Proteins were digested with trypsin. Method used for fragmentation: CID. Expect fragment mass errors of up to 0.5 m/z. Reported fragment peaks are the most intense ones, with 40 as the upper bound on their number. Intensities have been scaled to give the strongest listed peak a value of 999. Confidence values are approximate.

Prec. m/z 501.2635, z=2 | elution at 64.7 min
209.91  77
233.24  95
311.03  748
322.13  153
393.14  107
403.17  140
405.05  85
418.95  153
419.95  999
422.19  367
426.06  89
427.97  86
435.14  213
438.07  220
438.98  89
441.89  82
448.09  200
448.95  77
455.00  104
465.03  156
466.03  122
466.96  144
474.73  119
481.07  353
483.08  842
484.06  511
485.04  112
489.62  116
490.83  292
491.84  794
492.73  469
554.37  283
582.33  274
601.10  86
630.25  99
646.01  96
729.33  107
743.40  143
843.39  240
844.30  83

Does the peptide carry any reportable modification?
No, none.

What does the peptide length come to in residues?
Number of residues: 8.

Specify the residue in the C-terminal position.
R (arginine).

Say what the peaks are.
322.13 y2 +FR, 435.14 y3 +L, 582.33 y4 +F, 729.33 y5 +F, 843.39 y6 +N, 422.19 y6^2+, 403.17 b4-17, 491.84 parent-18^2+, 844.30 y6 M+1

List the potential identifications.
SANFFLFR (very high, 99%)

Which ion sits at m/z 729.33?
The signal at m/z 729.33 is annotated y5: the last 5 residues (FFLFR), charge 1+.

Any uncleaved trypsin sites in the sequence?
No site was missed.